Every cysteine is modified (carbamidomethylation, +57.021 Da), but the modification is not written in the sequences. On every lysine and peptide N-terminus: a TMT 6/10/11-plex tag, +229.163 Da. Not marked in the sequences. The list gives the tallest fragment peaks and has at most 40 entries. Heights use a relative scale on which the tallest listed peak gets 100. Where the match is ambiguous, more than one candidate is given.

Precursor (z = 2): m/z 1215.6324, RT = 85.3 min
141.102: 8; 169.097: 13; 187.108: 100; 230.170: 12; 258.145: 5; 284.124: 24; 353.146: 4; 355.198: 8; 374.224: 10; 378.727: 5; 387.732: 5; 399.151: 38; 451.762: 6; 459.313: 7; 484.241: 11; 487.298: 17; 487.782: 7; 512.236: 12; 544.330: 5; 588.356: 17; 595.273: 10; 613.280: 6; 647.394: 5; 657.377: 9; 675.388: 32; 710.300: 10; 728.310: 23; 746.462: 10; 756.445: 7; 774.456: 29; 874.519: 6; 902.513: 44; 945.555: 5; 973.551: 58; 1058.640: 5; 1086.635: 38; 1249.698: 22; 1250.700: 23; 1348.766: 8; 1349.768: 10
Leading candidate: GSITSVQAIYVPADDLTDPAPA, very high
Elemental formula: C105[13C]4H173N24[15N]O37
Monoisotopic mass: 2429.2529 Da
Precursor mass error: -1.1 ppm
Matched intensity: 84%
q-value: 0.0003
Observed mass: 2429.250 Da
Specificity: one end was not made by the enzyme
Identified fragments: y2-H2O at 169.097; y2 at 187.108; whole tag at 230.170; y3 at 258.145; internal-PAD at 284.124; y4 at 355.198; b2 at 374.224; internal-PADD at 399.151; a3 at 459.313; internal-PADDL at 512.236; b4 at 588.356; internal-PADDLT at 613.280; a5 at 647.394; b5-H2O at 657.377; b5 at 675.388; a6 at 746.462; b6-H2O at 756.445; b6 at 774.456; a7 at 874.519; b7 at 902.513; a8 at 945.555; b8 at 973.551; a9 at 1058.640; b9 at 1086.635; b10 at 1249.698; b10 M+1 at 1250.700; b11 at 1348.766; b11 M+1 at 1349.768

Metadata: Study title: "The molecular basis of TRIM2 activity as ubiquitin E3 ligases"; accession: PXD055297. Species in the dataset: Homo sapiens and Mus musculus. Recorded for this sample: method: TMT isobaric labelling, high pH reversed-phase fractionation, nanoLC-MS/MS DDA; fraction: fraction 10. Digestion: trypsin. Tandem mass spectra were obtained by HCD.